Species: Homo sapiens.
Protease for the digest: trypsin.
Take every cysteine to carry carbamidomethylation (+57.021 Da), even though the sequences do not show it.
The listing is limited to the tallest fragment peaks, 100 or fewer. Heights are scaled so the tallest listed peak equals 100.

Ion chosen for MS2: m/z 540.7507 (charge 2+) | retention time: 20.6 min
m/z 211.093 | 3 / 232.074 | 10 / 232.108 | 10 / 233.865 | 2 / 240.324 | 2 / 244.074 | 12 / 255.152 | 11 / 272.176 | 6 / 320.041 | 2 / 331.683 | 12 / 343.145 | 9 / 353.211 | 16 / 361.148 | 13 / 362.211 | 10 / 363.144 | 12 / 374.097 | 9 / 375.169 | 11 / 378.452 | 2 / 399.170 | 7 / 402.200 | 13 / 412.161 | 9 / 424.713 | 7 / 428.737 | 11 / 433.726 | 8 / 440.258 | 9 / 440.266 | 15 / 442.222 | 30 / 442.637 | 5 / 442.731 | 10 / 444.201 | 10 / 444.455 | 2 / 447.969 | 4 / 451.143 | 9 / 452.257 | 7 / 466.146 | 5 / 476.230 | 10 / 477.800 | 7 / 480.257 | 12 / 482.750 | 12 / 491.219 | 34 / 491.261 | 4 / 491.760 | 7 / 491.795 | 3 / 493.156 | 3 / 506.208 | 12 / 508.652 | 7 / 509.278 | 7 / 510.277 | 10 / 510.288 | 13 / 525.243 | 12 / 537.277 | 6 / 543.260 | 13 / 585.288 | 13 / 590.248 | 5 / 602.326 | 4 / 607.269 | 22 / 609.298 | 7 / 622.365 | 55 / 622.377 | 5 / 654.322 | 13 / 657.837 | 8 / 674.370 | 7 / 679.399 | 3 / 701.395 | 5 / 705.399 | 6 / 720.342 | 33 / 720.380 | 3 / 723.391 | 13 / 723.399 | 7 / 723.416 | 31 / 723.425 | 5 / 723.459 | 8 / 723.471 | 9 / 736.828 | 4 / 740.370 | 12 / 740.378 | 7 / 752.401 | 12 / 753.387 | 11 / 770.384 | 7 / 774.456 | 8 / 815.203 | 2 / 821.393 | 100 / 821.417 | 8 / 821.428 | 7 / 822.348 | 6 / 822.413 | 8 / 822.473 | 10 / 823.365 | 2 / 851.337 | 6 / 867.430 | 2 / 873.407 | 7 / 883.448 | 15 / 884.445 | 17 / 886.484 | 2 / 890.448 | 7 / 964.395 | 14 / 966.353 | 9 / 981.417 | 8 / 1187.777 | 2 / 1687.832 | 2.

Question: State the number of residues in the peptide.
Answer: It contains 9 residues.

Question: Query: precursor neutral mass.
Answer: Take the m/z, subtract 1.00728, multiply what remains by 2, and you get 1079.487 Da.

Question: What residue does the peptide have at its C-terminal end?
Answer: Arginine, symbol R.

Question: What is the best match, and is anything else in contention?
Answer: VCTIS(ph)PAPR
Conf.: 99%

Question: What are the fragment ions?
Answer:
232.108 a2
272.176 y2
343.145 b3-H2O
361.148 b3
362.211 y7-H3PO4++
375.169 internal-CTI
402.200 y7-H2O++
440.258 y4
442.222 y8-H3PO4++
491.219 y8++
491.760 precursor-H3PO4++
509.278 y5-H3PO4
543.260 b5-H3PO4
607.269 y5
622.365 y6-H3PO4
720.342 y6
723.416 y7-H3PO4
821.393 y7
883.448 y8-H3PO4
964.395 y8-NH3
981.417 y8

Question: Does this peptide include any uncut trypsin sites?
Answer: Missed sites: 0.

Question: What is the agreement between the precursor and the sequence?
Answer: Against the calculated m/z of 540.7490, the error is +3.1 ppm.

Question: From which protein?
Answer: Protein CBFA2T2 (CBFA2T2, O43439), residues 260 to 268.

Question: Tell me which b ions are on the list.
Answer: b3.